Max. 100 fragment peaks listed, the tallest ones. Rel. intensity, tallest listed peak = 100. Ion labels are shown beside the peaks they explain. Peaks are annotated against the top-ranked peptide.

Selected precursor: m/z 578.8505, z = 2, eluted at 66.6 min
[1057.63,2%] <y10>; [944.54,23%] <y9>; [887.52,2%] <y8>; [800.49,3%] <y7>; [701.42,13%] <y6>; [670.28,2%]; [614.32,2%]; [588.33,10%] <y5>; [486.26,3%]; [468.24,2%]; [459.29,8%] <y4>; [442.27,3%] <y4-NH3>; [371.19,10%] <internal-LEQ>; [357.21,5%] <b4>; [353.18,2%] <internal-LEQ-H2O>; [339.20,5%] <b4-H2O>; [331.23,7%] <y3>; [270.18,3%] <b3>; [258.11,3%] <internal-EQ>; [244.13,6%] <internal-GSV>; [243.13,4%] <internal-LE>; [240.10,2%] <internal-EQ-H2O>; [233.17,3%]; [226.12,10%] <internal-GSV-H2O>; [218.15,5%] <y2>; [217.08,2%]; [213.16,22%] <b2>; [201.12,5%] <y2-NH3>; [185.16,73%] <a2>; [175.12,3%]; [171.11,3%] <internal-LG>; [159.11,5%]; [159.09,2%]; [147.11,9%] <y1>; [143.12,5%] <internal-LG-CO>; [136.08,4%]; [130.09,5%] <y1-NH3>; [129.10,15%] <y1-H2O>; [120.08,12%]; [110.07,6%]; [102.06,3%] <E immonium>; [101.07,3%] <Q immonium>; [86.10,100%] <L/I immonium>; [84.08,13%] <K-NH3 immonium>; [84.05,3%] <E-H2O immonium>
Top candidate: VLGSVLEQLAK (confidence 0.99)
Mods: none; Theoretical neutral mass: 1155.6863 Da; Precursor error: +0.1 ppm; Bonds covered: 10 of 10; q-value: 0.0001; Residues the ladder does not order: none

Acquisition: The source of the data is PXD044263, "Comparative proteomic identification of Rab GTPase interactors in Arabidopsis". Organism: Arabidopsis thaliana. Recorded for this sample: strain: Col-0; material: roots; treatment: naphthyl acetic acid; dose: 5 µM; time: 3 days after treatment (17 days growth); medium: 0.3x Murashige and Skoog, 1% sucrose, liquid; extract: anti-GFP co-immunoprecipitation of crosslinked microsomes. Cleaved with trypsin. Measurements were performed with Q Exactive as the instrument.